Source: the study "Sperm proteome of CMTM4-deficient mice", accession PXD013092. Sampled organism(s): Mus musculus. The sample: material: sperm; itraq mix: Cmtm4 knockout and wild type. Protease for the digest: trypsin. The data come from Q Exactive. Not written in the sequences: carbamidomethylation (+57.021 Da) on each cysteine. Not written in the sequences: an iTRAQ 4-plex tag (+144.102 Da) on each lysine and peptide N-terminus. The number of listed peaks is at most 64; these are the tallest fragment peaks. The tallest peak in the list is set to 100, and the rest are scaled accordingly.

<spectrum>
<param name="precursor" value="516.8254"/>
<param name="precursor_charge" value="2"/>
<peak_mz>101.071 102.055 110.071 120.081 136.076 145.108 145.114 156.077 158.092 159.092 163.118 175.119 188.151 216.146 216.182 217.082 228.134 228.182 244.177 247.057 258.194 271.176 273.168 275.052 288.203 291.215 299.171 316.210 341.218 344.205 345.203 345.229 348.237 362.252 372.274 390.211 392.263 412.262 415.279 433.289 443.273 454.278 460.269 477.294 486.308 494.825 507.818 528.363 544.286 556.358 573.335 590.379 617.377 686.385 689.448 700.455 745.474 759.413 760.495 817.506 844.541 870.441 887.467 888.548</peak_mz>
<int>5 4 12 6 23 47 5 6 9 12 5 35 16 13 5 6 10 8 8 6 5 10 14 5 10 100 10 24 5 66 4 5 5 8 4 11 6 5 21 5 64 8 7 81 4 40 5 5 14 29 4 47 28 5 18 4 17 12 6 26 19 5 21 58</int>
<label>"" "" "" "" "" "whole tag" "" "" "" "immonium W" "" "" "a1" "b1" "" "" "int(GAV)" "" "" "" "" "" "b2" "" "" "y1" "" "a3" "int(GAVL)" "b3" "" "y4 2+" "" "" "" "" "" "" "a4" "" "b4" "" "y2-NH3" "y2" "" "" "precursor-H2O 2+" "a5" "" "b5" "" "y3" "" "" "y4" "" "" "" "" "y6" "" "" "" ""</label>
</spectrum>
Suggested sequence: AGAVLWK
ID confidence: 0.99
Could also be: none found
PTMs: only the fixed ones
Calculated mass: 1031.6371 Da
Matched intensity: 56%
Cleavages seen: 6 of 6
Protein's organism: Mus musculus